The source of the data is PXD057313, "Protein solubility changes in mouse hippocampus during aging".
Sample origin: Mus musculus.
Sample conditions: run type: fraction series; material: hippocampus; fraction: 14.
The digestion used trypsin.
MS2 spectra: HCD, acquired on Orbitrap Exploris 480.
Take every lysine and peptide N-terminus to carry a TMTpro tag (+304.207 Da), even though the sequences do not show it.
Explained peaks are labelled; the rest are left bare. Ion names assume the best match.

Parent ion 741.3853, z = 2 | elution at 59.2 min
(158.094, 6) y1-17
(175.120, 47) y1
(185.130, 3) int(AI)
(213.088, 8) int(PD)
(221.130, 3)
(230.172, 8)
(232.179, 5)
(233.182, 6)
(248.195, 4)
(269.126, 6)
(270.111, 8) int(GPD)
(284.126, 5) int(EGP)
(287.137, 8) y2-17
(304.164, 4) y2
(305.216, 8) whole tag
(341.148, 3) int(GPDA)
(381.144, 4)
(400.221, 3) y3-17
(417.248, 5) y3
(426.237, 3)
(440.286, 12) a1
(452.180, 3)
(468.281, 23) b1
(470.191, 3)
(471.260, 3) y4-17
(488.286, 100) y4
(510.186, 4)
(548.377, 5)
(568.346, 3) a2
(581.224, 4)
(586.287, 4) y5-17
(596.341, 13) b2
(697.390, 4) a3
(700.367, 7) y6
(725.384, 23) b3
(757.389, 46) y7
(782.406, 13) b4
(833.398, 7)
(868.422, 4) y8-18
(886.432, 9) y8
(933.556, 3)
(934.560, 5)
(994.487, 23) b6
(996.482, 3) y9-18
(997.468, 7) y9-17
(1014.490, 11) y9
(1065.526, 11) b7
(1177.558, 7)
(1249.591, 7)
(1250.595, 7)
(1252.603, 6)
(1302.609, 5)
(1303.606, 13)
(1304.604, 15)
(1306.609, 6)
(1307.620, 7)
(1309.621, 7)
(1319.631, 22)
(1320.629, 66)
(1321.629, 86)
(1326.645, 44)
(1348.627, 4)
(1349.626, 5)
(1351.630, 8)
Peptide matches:
#1 YQEGPDAIER: 0.99
Mods: only the fixed ones
Calculated monoisotopic mass: 1480.7483 Da
Mass error: +5.3 ppm
Backbone bonds with an ion: 8 of 9
From protein: G-protein-signaling modulator 1 (Gpsm1, Q6IR34)
Taxon: Mus musculus
Neutral mass: 1480.756 Da